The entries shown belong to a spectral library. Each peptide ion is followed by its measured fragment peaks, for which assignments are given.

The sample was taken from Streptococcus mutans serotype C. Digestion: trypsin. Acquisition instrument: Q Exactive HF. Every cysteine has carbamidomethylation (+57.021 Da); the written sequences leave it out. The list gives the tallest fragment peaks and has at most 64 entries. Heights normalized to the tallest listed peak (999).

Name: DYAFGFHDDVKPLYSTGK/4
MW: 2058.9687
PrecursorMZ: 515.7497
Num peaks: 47
146.061 88
147.113 24 y1
183.150 136 int(PL-CO)
188.071 41
191.083 44
191.118 147 int(AF-CO)
204.134 42 y2
206.082 37
211.144 89 int(PL)
217.035 121
219.113 27 int(AF)
233.093 107
251.102 999 a2
253.092 29 int(HD)
261.086 36 b2-H2O
279.098 117 b2
285.135 23 int(FH)
289.161 24
297.679 24
305.183 84 y3
368.117 61 int(HDD)
374.207 23 y4-H2O
383.211 104 y7^2+
392.214 122 y4
412.235 33
466.249 31
467.189 26 int(HDDV)
496.200 24
533.263 27
555.274 190 y5
572.209 111
594.352 45
595.350 97
637.328 25
668.361 119 y6
671.272 78
680.348 74 y12^2+
709.368 48
710.384 32
719.278 69
747.394 29
765.416 469 y7
782.390 49 y14^2+
790.322 128
791.316 33
862.402 28
889.395 44
Conf.: 99%

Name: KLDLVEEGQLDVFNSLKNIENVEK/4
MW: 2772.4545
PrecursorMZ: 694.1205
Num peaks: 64
197.128 132
197.164 101
201.123 157 int(SL)
215.102 121 int(DV)
229.117 381 int(LD)
240.133 140
241.082 199 int(EE-H2O)
254.149 118
258.144 326 y2-H2O
259.091 151 int(EE)
262.118 132 int(FN)
276.154 345 y2
297.118 181 int(EGQ-H2O)
303.653 121
315.129 125 int(EGQ)
328.186 202 int(DLV)
339.201 122 b3-H2O
357.213 150 b3
375.223 151 y3
397.170 99
442.299 120 a4
466.251 999
468.245 135
470.297 454 b4
489.267 267 y4
541.371 320 a5
569.364 811 b5
581.275 433
618.311 221 y5
644.350 291 y11^2+
670.402 109
680.391 101 b6-H2O
698.411 674 b6
709.372 102 y12-NH3^2+
717.881 546 y12^2+
731.389 138 y6
767.418 473 y13^2+
768.409 136
793.434 315
794.427 116
806.391 107
816.412 140 y14-NH3^2+
824.928 920 y14^2+
827.446 413 b7
845.436 500 y7
881.468 608 y15^2+
884.462 280 b8
898.442 145
899.445 146
901.499 183
936.981 96 y16-NH3^2+
956.490 100 y8-NH3
973.531 387 y8
974.000 112 y17^2+
994.511 138 b9-H2O
995.503 143 b9-NH3
1012.529 719 b9
1014.519 130
1086.603 154 y9
1160.586 120
1173.631 302 y10
1209.075 104
1287.691 208 y11
1434.752 192 y12
Conf.: 99%

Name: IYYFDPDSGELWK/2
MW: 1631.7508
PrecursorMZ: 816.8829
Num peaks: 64
119.049 34
120.081 101 imm(F)
129.102 75 y1-H2O
130.086 36 y1-NH3
136.076 999 imm(Y)
147.112 77 y1
159.092 41 imm(W)
173.128 58
199.180 204
201.123 26
213.086 33 int(DP)
226.118 80
226.156 35
227.176 54
244.165 174
245.132 40
249.159 724 a2
274.103 26 int(SGE)
277.154 561 b2
283.143 208 int(YF-CO)
299.138 153 int(YY-CO)
311.138 65 int(YF)
327.134 87 int(YY)
333.192 112 y2
339.202 39
357.250 32
387.188 28 int(SGEL)
395.195 31
426.165 112 int(YFD)
440.222 79 b3
446.275 92 y3
466.230 50 y8^2+
486.180 97 int(PDSGE)
571.271 47
581.257 36
582.361 66
599.268 124 int(PDSGEL)
601.210 61
632.339 57 y5
700.362 69
714.297 76
719.373 222 y6
757.354 51
785.345 60
799.428 59
834.394 67 y7
861.362 57
896.023 27
900.371 34
911.337 27
913.440 56 y8-H2O
914.456 48
931.450 889 y8
985.493 76
1024.419 34
1046.478 248 y9
1098.582 50
1110.605 56
1193.546 205 y10
1283.615 26
1356.608 183 y11
1388.687 27
1520.657 27
1638.851 62
Conf.: 99%

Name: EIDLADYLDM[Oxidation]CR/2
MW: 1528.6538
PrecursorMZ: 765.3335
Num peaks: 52
120.081 134
129.066 117
129.102 105
136.076 118 imm(Y)
147.113 34
170.118 43
173.092 40
175.119 122 y1
197.128 596
201.087 51
201.123 401 int(ID-CO)
215.139 999 a2
216.992 226
225.123 509 b2-H2O
229.118 317 int(ID)
243.134 140 b2
300.156 198 int(DLA)
312.155 36
335.151 62 y2
340.150 718 b3-H2O
350.134 31 int(ADY)
358.161 465 b3
415.182 100 int(DLAD)
416.179 35
418.187 303 y3-CH4SO
425.239 175
429.196 40
443.249 32 a4
453.235 131 b4-H2O
471.241 42 b4
482.185 234 y3
524.276 39 b5-H2O
533.214 241 y4-CH4SO
597.212 311 y4
646.300 267 y5-CH4SO
706.345 34
710.293 325 y5
809.359 509 y6-CH4SO
873.355 376 y6
924.386 630 y7-CH4SO
988.384 476 y7
990.373 35
995.423 688 y8-CH4SO
997.419 51
1059.416 512 y8
1108.502 203 y9-CH4SO
1172.491 104 y9
1173.516 41
1223.536 347 y10-CH4SO
1224.522 244
1287.521 192 y10
1288.543 95
Conf.: 99%

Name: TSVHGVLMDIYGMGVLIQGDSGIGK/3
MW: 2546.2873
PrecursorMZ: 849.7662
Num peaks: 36
199.181 103
204.134 550 y2
212.104 83
242.149 83 int(IQ)
244.093 91
246.091 95 int(GMG)
393.252 127
410.129 113
461.270 452 y5
515.255 98
530.314 129
581.304 279 b6
628.312 115 b12-H2O^2+
633.321 842 y7
637.315 135 b12^2+
694.388 281 b7
731.337 95 b14^2+
743.367 104 y8-H2O
744.343 561 y8-NH3
761.382 572 y8
856.427 104
874.462 809 y9
884.531 110
940.452 999 b9
984.592 106
987.549 788 y10
1035.535 99 b10-H2O
1053.546 707 b10
1143.623 345 y12
1146.654 429
1216.592 327 b11
1260.735 134
1273.625 536 b12
1274.612 386
1331.716 302 y14
1461.669 396 b14
Conf.: 99%